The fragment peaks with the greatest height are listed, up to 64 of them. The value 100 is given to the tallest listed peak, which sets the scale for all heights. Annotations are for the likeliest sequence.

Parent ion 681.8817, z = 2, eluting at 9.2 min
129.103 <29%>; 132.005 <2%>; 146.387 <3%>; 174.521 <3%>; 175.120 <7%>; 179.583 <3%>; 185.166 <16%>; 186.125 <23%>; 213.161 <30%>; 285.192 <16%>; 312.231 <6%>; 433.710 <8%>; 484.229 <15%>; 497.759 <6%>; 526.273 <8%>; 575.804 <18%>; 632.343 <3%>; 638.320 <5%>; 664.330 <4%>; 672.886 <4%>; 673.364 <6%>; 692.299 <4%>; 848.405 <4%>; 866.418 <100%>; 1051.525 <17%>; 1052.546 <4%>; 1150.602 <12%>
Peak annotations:
m/z 175.120: y(1)
m/z 484.229: y(4)
m/z 866.418: y(8)
m/z 433.710: y(8) 2+
m/z 497.759: y(9) 2+
m/z 1051.525: y(10)
m/z 526.273: y(10) 2+
m/z 1150.602: y(11)
m/z 575.804: y(11) 2+
m/z 632.343: y(12) 2+
m/z 213.161: b(2)
m/z 312.231: b(3)
m/z 848.405: y(8)-H2O
m/z 185.166: a(2)
m/z 673.364: p-NH3 2+
m/z 186.125: int. GK
m/z 285.192: int. VGK
What it could be:
  VLVGKPGLDGHDR - 99%
PTMs: none; Chemical formula: C59H99N19O18; Intensity explained: 83%; Protein match: Methylmalonyl-CoA mutase C-terminal domain protein (DEACI_1923, A0A8S0W7Y1); Residues: 8-20; Protein's organism: Acididesulfobacillus acetoxydans; Measured neutral mass: 1361.749 Da; Stretches of unproven order: P6-D9, G10-D12

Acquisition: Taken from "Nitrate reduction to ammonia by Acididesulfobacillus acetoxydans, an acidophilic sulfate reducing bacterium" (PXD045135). This one is from Acididesulfobacillus acetoxydans. Acididesulfobacillus acetoxydans, an acidophilic sulfate reducer, was grown with nitrate or sulfate as electron acceptor to find enzymes of dissimilatory nitrate reduction to ammonium. Comparative proteomics of four biological replicates per condition was performed. Recorded for this sample: strain: DSM 29876; material: cells; medium: anoxic basal medium with glycerol and yeast extract; time: mid-exponential phase; treatment: nitrate as electron acceptor (20 mM nitrate). Protease for the digest: trypsin. Instrument = Orbitrap Exploris 480; fragmentation = HCD.